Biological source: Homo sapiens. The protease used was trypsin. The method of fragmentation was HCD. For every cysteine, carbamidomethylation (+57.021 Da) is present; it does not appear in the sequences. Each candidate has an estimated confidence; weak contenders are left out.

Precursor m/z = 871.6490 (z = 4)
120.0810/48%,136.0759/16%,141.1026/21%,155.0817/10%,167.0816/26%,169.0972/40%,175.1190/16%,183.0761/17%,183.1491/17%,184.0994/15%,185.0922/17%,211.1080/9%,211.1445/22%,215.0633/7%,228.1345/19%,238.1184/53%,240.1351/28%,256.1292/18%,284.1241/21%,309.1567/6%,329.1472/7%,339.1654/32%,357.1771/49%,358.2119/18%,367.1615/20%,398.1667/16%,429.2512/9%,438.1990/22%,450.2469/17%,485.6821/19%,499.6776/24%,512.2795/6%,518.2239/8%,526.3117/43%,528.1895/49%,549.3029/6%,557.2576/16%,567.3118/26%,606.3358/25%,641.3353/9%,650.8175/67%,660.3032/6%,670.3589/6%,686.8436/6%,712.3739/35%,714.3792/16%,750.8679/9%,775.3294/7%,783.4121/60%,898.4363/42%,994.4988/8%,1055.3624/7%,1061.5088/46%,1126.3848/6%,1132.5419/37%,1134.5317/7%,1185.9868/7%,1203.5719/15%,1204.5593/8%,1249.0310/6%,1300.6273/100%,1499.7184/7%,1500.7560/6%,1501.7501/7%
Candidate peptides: {"[Carbamyl]-SAPSATPIFAPGENCSPAWGAAPAAYDAADTHLR": "very likely"}
PTMs: carbamylation on the N-terminus
Molecular formula: C152H223N43O50S
Cleavages seen: 11 of 33
Stretches of unproven order: S1-W19, G20-A22, T31-L33
Explained peaks:
120.0810/48% (imm. F),136.0759/16% (imm. Y),141.1026/21% (?),155.0817/10% (?),167.0816/26% (?),169.0972/40% (?),175.1190/16% (y1),183.0761/17% (?),183.1491/17% (?),184.0994/15% (?),185.0922/17% (?),211.1080/9% (?),211.1445/22% (?),215.0633/7% (?),228.1345/19% (?),238.1184/53% (int APS-H2O),240.1351/28% (int AAP),256.1292/18% (int APS),284.1241/21% (int PGE),309.1567/6% (?),329.1472/7% (?),339.1654/32% (?),357.1771/49% (int PSAT),358.2119/18% (int PIF),367.1615/20% (?),398.1667/16% (int PGEN),429.2512/9% (int PIFA),438.1990/22% (?),450.2469/17% (?),485.6821/19% (?),499.6776/24% (?),512.2795/6% (?),518.2239/8% (int PAAYD),526.3117/43% (y4),528.1895/49% (?),549.3029/6% (?),557.2576/16% (?),567.3118/26% (int PSATPI),606.3358/25% (?),641.3353/9% (y5),650.8175/67% (y12++),660.3032/6% (?),670.3589/6% (?),686.8436/6% (?),712.3739/35% (y6),714.3792/16% (?),750.8679/9% (?),775.3294/7% (?),783.4121/60% (y7),898.4363/42% (y8),994.4988/8% (?),1055.3624/7% (?),1061.5088/46% (y9),1126.3848/6% (?),1132.5419/37% (y10),1134.5317/7% (?),1185.9868/7% (?),1203.5719/15% (y11),1204.5593/8% (?),1249.0310/6% (?),1300.6273/100% (y12),1499.7184/7% (y15),1500.7560/6% (?),1501.7501/7% (?)